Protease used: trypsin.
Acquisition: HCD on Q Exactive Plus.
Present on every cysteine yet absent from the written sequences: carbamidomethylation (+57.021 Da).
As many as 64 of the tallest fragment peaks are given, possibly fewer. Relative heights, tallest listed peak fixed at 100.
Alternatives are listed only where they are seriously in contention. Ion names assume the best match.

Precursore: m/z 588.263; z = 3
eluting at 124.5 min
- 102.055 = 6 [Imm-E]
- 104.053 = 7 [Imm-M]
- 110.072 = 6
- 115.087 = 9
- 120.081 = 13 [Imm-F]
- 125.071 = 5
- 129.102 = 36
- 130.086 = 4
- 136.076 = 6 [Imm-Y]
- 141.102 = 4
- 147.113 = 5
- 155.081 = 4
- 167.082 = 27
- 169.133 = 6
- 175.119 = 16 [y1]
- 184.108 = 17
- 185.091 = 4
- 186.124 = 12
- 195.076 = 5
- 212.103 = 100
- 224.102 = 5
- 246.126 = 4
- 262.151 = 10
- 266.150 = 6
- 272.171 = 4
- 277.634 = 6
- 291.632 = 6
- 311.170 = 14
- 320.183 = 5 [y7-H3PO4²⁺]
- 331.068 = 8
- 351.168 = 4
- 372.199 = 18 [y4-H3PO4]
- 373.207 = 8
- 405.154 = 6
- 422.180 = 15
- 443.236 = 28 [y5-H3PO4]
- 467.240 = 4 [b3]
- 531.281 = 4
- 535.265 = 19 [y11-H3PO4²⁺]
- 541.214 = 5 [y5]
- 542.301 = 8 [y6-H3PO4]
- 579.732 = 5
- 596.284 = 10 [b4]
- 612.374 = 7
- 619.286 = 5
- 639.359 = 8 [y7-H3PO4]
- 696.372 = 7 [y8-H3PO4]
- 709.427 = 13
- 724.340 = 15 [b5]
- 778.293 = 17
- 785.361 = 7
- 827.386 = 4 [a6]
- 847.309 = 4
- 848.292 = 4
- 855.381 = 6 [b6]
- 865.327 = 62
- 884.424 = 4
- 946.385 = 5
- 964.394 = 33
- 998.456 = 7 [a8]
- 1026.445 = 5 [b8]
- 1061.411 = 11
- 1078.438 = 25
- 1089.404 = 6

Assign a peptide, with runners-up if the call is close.
RFYEQMNGPVAGAS[+79.9663]R (confident)

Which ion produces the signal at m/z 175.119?
Ion y1 is the peak at m/z 175.119: the last residue (R), charge 1+.

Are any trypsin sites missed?
The enzyme failed to cut after R1, giving a count of 1.